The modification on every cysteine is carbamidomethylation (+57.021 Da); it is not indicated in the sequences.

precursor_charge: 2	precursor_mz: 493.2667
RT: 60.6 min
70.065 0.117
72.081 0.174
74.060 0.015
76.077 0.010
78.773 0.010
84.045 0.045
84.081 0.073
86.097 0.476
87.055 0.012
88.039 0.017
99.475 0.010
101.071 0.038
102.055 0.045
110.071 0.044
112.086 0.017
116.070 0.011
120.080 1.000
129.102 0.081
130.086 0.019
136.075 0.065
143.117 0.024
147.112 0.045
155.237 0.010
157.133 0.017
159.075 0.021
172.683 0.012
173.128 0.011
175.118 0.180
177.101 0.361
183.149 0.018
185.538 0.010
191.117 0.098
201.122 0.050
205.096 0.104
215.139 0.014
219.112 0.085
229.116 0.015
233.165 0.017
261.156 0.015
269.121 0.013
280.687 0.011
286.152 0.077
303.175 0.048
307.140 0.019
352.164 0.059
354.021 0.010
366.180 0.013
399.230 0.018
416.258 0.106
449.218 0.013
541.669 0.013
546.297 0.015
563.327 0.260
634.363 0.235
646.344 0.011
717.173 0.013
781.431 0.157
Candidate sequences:
* GFFAFIQR	99%
Formula: C49H68N12O10
Precursor error: +0.7 ppm
Matched intensity: 76%
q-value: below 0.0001
Precursor neutral mass: 984.519 Da
Order not fixed by the main ion series: G1-F2
Annotation: 175.12 y1 +R; 303.18 y2 +Q; 416.26 y3 +I; 563.33 y4 +F; 634.36 y5 +A; 781.43 y6 +F; 205.10 b2 +GF; 352.16 b3 +F; 286.15 y2-NH3; 399.23 y3-NH3; 546.30 y4-NH3; 177.10 a2; 191.12 int. FA-CO; 219.11 int. FA; 233.17 int. FI-CO; 261.16 int. FI; 366.18 int. FFA; 84.05 immonium Q-NH3; 86.10 immonium L/I; 101.07 immonium Q; 112.09 immonium R-NH3; 120.08 immonium F

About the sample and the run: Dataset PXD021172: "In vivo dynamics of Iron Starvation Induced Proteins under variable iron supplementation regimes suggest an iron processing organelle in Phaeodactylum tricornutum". Source organism: Phaeodactylum tricornutum. The sample: material: cells. Digestion enzyme: trypsin. The instrument used was Q Exactive Plus.